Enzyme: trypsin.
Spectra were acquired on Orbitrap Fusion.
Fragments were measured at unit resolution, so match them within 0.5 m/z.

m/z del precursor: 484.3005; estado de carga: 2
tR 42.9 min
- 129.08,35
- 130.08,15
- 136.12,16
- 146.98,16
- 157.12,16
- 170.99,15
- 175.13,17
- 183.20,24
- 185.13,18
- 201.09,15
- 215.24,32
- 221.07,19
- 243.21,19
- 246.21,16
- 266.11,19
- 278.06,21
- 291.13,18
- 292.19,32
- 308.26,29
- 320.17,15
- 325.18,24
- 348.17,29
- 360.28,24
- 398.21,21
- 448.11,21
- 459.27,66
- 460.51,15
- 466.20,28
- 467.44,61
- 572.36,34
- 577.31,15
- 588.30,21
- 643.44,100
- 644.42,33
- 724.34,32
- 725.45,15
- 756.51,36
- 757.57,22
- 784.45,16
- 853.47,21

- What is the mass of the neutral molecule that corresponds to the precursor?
  966.586 Da; that is (m/z − 1.00728) times 2.

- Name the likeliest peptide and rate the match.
    NPLAIVNVK (prob. 99%)

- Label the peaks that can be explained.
  y1-H2O 129.08 | y1 146.98 | y2 246.21 | b3-NH3 308.26 | b3 325.18 | y3 360.28 | y4 459.27 | y5 572.36 | y6 643.44 | y6+i 644.42 | y7 756.51 | y7+i 757.57 | y8 853.47